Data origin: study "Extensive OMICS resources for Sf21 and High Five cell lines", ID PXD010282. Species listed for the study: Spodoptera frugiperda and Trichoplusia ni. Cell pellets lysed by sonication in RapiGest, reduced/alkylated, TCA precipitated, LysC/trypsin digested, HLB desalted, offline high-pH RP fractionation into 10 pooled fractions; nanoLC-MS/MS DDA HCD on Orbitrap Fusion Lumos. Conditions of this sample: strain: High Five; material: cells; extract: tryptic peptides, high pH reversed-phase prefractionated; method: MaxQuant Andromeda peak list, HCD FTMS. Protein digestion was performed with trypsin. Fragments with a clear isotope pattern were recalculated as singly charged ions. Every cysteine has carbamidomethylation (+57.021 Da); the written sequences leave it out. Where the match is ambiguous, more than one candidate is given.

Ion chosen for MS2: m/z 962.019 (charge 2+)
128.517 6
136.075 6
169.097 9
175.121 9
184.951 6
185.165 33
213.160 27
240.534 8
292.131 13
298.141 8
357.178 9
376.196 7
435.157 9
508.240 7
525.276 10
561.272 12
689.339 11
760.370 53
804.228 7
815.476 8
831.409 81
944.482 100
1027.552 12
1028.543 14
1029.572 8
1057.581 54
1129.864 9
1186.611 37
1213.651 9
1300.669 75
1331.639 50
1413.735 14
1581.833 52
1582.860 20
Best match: VLEPALNELLAAQGQGSGR (firm, 99%)
PTMs: none
Elemental formula: C82H139N25O28
Theoretical neutral mass: 1922.0221 Da
Matched intensity: 75%
Cleavages seen: 13 of 18
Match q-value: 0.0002
From protein: La-related protein 1-like (LOC113508673, A0A7E5X2W4)
Protein positions: 1183-1201
Species: Trichoplusia ni
Order taken from the database: V1-L2, P4-A5, G14-Q15, G16-G18
Annotation:
PA internal	169.10
y1	175.12
a2	185.17
b2	213.16
EPA internal	298.14
LNE internal	357.18
y4	376.20
y6	561.27
y7	689.34
y8	760.37
y9	831.41
y10	944.48
y11	1057.58
y12	1186.61
y13	1300.67
y14	1413.74
y16	1581.83